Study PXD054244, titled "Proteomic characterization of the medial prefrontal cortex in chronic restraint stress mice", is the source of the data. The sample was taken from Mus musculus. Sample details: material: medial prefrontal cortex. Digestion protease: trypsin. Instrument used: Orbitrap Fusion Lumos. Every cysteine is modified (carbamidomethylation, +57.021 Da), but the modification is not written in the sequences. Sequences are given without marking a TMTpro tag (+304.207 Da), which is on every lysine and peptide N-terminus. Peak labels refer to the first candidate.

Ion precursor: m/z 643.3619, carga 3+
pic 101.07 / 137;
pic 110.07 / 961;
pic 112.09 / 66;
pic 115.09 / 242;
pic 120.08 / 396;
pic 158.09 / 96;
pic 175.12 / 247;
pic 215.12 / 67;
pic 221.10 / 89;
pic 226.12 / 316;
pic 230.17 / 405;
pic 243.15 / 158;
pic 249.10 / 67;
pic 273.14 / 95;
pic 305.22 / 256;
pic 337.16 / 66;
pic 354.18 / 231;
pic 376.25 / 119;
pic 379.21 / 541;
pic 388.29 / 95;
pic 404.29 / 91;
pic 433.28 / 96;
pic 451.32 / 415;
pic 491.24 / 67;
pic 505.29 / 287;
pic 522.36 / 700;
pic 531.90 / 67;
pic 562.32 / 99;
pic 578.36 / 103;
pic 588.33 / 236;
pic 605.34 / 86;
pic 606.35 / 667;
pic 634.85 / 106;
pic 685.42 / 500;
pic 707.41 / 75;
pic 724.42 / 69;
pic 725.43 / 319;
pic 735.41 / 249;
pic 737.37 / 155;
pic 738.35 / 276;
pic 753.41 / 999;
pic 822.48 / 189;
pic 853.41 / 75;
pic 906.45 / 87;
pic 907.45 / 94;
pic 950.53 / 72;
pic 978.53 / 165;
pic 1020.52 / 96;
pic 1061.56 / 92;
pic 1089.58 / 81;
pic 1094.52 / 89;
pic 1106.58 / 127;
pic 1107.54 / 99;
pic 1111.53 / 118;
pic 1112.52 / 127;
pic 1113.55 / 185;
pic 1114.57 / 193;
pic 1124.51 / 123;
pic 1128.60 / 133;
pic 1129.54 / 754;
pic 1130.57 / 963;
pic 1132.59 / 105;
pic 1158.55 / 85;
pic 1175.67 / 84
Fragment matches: 451.32 is y1; 522.36 is y2; 685.42 is y3; 822.48 is y4; 1175.67 is y7; 588.33 is y7 2+; 376.25 is b1; 505.29 is b2; 606.35 is b3; 753.41 is b4; 978.53 is b6; 1106.58 is b7; 735.41 is b4-H2O; 578.36 is a3; 950.53 is a6; 226.12 is PQ internal; 354.18 is PQQ internal; 491.24 is PQQH internal; 101.07 is imm(Q); 110.07 is imm(H); 120.08 is imm(F); 305.22 is intact tag
Rank 1: AETFPQQHYAK
Certainty: 90%
Not ruled out: none close
Modifications: only the fixed ones
Monoisotopic mass: 1927.0449 Da
Mass error: +9.8 ppm
Share of listed intensity explained: 50%
Backbone bonds with an ion: 9 of 10
Source protein: Sine oculis-binding protein homolog (Sobp, Q0P5V2)
Species: Mus musculus
Measured neutral mass: 1927.064 Da
Residues whose order the peaks leave open: P5-Q6